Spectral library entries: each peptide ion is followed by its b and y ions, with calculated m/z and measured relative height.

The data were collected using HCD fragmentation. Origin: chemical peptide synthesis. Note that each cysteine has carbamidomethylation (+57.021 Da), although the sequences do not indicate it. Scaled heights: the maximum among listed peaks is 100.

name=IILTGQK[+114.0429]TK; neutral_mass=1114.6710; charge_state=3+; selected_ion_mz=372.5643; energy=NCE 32
mass/charge	intensity	label
147.113	15.0	y1
227.175	72.0	b2
248.160	39.0	y2
309.682	3.0	y4^2
338.193	1.0	y5^2
340.259	6.0	b3
388.717	7.0	y6^2
441.307	3.0	b4
445.259	1.0	y7^2
490.298	68.0	y3
618.357	36.0	y4
675.378	90.0	y5
776.426	100.0	y6
889.510	9.0	y7
$$$$

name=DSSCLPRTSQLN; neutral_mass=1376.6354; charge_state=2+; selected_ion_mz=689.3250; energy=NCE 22
mass/charge	intensity	label
133.061	16.0	y1
203.066	2.0	b2
246.145	22.0	y2
290.098	1.0	b3
374.203	3.0	y3
450.129	13.0	b4
461.235	3.0	y4
544.779	8.0	y9^2
562.283	3.0	y5
563.213	32.0	b5
566.756	28.0	b10^2
588.296	19.0	y10^2
623.298	69.0	b11^2
631.812	3.0	y11^2
660.266	2.0	b6
718.384	4.0	y6
815.437	100.0	y7
816.367	4.0	b7
917.415	4.0	b8
928.521	15.0	y8
1004.447	6.0	b9
1088.552	5.0	y9
1132.505	27.0	b10
1175.584	2.0	y10
1245.589	11.0	b11
$$$$

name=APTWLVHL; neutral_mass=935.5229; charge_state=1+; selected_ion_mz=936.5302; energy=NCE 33
mass/charge	intensity	label
169.097	7.0	b2
269.161	100.0	y2
270.145	18.0	b3
368.229	34.0	y3
456.224	26.0	b4
481.313	14.0	y4
569.308	61.0	b5
667.393	15.0	y5
668.377	34.0	b6
768.440	6.0	y6
805.436	25.0	b7
865.493	5.0	y7
$$$$

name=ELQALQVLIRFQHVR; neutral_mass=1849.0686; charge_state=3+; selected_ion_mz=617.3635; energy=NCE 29
mass/charge	intensity	label
175.119	5.0	y1
243.134	5.0	b2
371.193	4.0	b3
421.741	5.0	y6^2
442.230	3.0	b4
478.283	6.0	y7^2
534.825	18.0	y8^2
584.359	26.0	y9^2
648.388	67.0	y10^2
686.373	2.0	y5
704.930	57.0	y11^2
740.449	100.0	y12^2
804.478	64.0	y13^2
861.020	1.0	y14^2
$$$$

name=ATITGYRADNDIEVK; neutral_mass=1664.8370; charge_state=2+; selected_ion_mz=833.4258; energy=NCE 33
mass/charge	intensity	label
147.113	62.0	y1
173.092	12.0	b2
246.181	73.0	y2
286.176	3.0	b3
375.224	18.0	y3
387.224	9.0	b4
488.308	19.0	y4
589.775	18.0	b11^2
603.335	2.0	y5
640.318	2.0	y11^2
646.318	2.0	b12^2
690.841	5.0	y12^2
710.839	4.0	b13^2
717.378	6.0	y6
747.383	5.0	y13^2
763.410	6.0	b7
797.907	3.0	y14^2
832.405	2.0	y7
834.447	2.0	b8
903.442	3.0	y8
949.474	19.0	b9
1059.543	2.0	y9
1063.517	5.0	b10
1178.544	100.0	b11
1222.606	2.0	y10
1279.628	6.0	y11
1291.628	17.0	b12
1380.675	8.0	y12
1420.670	72.0	b13
1493.759	2.0	y13
1519.739	11.0	b14
$$$$

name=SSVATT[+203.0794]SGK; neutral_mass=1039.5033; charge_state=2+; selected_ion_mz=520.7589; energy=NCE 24
mass/charge	intensity	label
175.071	20.0	b2
274.140	17.0	b3
291.166	15.0	y3
345.177	11.0	b4
595.293	17.0	y4
696.341	22.0	y5
767.378	100.0	y6
866.447	22.0	y7
$$$$

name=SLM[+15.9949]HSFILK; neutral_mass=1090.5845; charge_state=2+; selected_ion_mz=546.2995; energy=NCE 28
mass/charge	intensity	label
147.113	100.0	y1
201.123	30.8	b2
260.197	46.1	y2
446.241	53.9	y7^2
502.784	15.4	y8^2
607.381	23.1	y5
719.318	15.4	b6
744.440	53.9	y6
832.402	46.1	b7
891.476	30.8	y7
945.486	46.1	b8
$$$$

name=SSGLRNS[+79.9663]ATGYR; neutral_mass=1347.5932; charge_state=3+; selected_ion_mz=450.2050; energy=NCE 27
mass/charge	intensity	label
175.071	23.0	b2
175.119	8.0	y1
248.629	3.0	y4^2
338.182	3.0	y2
395.204	22.0	y3
496.251	25.0	y4
501.278	2.0	b5
502.719	6.0	y8^2
559.261	8.0	y9^2
567.289	9.0	y5
587.772	100.0	y10^2
615.321	2.0	b6
631.288	35.0	y11^2
$$$$

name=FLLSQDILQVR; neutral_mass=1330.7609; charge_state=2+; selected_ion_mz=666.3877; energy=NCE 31
mass/charge	intensity	label
175.119	11.0	y1
261.160	85.0	b2
274.187	9.0	y2
374.244	10.0	b3
402.246	15.0	y3
436.253	3.0	y7^2
461.276	3.0	b4
479.769	2.0	y8^2
515.330	24.0	y4
536.311	3.0	y9^2
589.334	1.0	b5
628.414	22.0	y5
704.361	3.0	b6
743.441	36.0	y6
871.500	32.0	y7
958.532	100.0	y8
1071.616	70.0	y9
1184.700	2.0	y10
$$$$